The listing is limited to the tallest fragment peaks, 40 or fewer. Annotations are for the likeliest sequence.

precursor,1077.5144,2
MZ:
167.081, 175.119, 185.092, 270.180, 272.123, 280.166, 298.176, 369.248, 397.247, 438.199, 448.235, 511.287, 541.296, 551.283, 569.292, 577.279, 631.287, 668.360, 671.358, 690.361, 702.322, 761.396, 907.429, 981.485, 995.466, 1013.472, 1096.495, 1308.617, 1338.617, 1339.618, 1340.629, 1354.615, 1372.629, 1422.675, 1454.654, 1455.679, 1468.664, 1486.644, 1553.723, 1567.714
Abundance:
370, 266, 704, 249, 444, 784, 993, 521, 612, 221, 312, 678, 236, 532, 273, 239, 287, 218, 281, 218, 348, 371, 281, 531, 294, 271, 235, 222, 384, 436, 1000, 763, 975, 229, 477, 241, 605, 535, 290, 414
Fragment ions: no ion series assigned
ID: unidentified
Neutral mass: 2153.014 Da

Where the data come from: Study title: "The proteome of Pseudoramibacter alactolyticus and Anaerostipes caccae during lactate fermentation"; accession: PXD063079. Species in the dataset: Anaerostipes caccae and Pseudoramibacter alactolyticus. Recorded for this sample: material: cells; time: mid-exponential phase. Proteolysis: trypsin. These are HCD spectra acquired on Q Exactive.